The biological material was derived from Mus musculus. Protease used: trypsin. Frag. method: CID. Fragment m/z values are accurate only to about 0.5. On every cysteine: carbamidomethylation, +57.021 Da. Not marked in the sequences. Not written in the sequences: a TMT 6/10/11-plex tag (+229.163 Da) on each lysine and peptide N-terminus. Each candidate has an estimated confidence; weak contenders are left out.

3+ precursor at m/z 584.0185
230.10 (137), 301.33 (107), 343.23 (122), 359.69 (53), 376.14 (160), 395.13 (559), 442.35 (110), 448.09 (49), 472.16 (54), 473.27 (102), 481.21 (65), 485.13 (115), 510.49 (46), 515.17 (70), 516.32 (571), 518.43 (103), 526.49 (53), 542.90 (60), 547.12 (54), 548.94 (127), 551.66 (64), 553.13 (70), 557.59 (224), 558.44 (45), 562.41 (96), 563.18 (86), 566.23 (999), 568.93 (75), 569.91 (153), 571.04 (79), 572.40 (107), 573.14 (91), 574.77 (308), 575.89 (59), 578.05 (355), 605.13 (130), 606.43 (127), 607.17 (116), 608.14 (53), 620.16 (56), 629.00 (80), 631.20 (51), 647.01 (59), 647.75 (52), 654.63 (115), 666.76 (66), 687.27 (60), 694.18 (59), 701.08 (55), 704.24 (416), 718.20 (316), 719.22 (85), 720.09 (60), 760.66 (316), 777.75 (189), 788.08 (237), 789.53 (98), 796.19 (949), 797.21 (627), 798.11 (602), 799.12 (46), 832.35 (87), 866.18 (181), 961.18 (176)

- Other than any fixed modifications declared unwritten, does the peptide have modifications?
  The answer is no.

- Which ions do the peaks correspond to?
  y(4)(2+)	395.13
y(7)(2+) +LNE	573.14
y(8)(2+) +Y	654.63
y(9)(2+) +V	704.24
b(1) +L	343.23
b(3) +VY	605.13
b(5) +LN	832.35
b(6) +E	961.18
b(6)(2+)	481.21
b(9)(2+) +AWK	788.08
y(2)-NH3	515.17
b(6)-H2O(2+)	472.16
y(6)(2+) or b(7)(2+)	516.32
y(3) or b(4)	718.20
parent-H2O(3+)	578.05

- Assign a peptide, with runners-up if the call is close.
  LVYLNEAWKR
Chance of being right: 0.99

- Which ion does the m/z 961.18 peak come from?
  The ion b(6) gives the peak at m/z 961.18; it corresponds to the first 6 residues (LVYLNE), charge 1+.

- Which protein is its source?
  Vitamin K epoxide reductase complex subunit 1-like protein 1 (Vkorc1l1, Q6TEK5), residues 160 to 169.

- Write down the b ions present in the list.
  b1, b3, b5, b6 and b9.